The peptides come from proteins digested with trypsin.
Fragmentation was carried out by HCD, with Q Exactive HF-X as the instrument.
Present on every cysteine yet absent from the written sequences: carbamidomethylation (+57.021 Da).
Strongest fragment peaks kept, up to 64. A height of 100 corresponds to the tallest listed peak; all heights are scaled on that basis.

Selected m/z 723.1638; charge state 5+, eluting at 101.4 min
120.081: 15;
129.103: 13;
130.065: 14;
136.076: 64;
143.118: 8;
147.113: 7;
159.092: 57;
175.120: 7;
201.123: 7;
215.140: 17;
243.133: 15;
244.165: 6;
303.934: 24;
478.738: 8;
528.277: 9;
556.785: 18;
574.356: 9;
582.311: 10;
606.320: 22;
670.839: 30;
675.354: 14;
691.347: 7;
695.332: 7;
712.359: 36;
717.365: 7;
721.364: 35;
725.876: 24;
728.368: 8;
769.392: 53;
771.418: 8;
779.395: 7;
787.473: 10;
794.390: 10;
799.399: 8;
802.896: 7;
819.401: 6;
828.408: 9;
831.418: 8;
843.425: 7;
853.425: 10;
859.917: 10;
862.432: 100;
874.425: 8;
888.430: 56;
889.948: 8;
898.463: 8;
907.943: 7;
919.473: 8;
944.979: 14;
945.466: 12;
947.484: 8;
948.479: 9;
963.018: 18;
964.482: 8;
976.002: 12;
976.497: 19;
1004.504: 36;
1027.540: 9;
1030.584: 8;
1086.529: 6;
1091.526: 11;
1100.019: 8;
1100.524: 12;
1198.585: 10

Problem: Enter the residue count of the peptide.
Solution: 32 residues long.

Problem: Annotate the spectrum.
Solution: 175.120 (y1), 582.311 (y10^2), 675.354 (y11^2), 725.876 (y12^2), 769.392 (y13^2), 862.432 (y14^2), 947.484 (y16^2), 976.002 (y17^2), 1004.504 (y18^2), 691.347 (b6), 828.408 (b7), 478.738 (b8^2), 528.277 (b9^2), 556.785 (b10^2), 606.320 (b11^2), 670.839 (b12^2), 721.364 (b13^2), 802.896 (b14^2), 831.418 (b15^2), 859.917 (b16^2), 888.430 (b17^2), 944.979 (b18^2), 717.365 (y12-NH3^2), 853.425 (y14-H2O^2), 712.359 (b13-H2O^2), 794.390 (b14-NH3^2), 215.140 (int. LT), 120.081 (F immonium), 136.076 (Y immonium), 159.092 (W immonium), 976.497 (y17^2 isotope)

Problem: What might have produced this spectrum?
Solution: {"RSQVGYHQVGVETYGGGIWSTWFDRDLTLAGR": 0.99}

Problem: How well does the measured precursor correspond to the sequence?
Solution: m/z calculated: 723.1614. Resulting error: +3.3 ppm.

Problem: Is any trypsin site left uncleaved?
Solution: 2 altogether: after R1 and R25.